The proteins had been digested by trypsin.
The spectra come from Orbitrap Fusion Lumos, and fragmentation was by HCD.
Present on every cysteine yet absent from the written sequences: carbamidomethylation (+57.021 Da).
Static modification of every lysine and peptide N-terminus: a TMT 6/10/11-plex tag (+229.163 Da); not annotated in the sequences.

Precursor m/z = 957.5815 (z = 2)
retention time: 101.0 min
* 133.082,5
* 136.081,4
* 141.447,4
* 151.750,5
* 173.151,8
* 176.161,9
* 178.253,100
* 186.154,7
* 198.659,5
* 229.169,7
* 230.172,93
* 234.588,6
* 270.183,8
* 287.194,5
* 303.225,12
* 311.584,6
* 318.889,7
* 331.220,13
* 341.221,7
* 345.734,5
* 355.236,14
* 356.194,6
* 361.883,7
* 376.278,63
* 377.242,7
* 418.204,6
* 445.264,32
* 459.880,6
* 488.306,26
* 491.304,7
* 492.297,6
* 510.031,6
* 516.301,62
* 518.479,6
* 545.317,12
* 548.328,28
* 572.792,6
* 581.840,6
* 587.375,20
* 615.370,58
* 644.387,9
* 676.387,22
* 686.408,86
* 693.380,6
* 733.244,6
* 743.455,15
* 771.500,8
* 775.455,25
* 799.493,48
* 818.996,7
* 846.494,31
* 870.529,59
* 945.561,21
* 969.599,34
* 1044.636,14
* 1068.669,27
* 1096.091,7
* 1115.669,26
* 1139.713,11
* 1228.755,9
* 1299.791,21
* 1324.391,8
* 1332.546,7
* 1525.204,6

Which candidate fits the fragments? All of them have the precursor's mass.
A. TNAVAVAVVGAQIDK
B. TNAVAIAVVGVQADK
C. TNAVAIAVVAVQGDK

Choose C, TNAVAIAVVAVQGDK.

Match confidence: almost certain, 99%
Ions assigned: 230.172 (whole tag), 270.183 (int AVV), 303.225 (a1+), 331.220 (b1+), 341.221 (int AVVA), 355.236 (int AVAI), 356.194 (int NAVA), 376.278 (y1+), 445.264 (b2+), 488.306 (a3+), 491.304 (y2+), 516.301 (b3+), 548.328 (y3+), 587.375 (a4+), 615.370 (b4+), 676.387 (y4+), 686.408 (b5+), 771.500 (a6+), 775.455 (y5+), 799.493 (b6+), 846.494 (y6+), 870.529 (b7+), 945.561 (y7+), 969.599 (b8+), 1044.636 (y8+), 1068.669 (b9+), 1115.669 (y9+), 1139.713 (b10+), 1228.755 (y10+), 1299.791 (y11+)